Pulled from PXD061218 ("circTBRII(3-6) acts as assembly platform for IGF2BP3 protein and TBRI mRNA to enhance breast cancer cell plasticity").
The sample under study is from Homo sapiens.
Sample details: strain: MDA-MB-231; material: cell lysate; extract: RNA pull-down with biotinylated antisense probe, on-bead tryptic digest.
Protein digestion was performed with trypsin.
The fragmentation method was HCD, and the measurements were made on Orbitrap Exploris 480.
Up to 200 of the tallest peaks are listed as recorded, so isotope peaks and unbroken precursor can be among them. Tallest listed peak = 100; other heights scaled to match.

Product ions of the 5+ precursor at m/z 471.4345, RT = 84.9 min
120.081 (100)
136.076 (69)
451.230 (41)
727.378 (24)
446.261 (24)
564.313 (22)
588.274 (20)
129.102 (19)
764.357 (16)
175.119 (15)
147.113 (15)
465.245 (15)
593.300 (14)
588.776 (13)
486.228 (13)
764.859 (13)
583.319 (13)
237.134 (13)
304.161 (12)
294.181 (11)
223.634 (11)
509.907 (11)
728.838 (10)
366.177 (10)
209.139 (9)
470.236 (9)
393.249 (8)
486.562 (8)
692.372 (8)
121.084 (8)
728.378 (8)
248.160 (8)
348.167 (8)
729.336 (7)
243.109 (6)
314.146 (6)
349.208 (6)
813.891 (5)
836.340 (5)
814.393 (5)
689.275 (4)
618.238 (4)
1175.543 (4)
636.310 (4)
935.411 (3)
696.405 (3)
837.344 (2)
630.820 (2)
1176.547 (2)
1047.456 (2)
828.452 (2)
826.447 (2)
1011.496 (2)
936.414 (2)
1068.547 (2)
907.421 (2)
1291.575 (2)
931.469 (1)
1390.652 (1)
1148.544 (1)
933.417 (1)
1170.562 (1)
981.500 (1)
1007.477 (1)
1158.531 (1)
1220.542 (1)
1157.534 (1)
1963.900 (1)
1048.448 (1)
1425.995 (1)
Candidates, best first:
1. HVEVQVFGDHHGNAVYLFER, 0.99
Modifications: none | Explained intensity: 69% | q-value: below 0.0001 | Species: Homo sapiens | Precursor neutral mass: 2352.136 Da
Labelled peaks: 175.119 -> y1, 304.161 -> y2, 451.230 -> y3, 564.313 -> y4, 727.378 -> y5, 826.447 -> y6, 1068.547 -> y9, 237.134 -> b2, 366.177 -> b3, 465.245 -> b4, 593.300 -> b5, 692.372 -> b6, 1011.496 -> b9, 1148.544 -> b10, 728.838 -> b13^2, 486.228 -> b13^3, 764.357 -> b14^2, 509.907 -> b14^3, 813.891 -> b15^2, 348.167 -> b3-18, 209.139 -> a2, 243.109 -> internal GNA, 120.081 -> imm F, 136.076 -> imm Y, 121.084 -> imm F isotope, 486.562 -> b13^3 isotope, 728.378 -> y5 isotope, 729.336 -> b13^2 isotope, 764.859 -> b14^2 isotope, 814.393 -> b15^2 isotope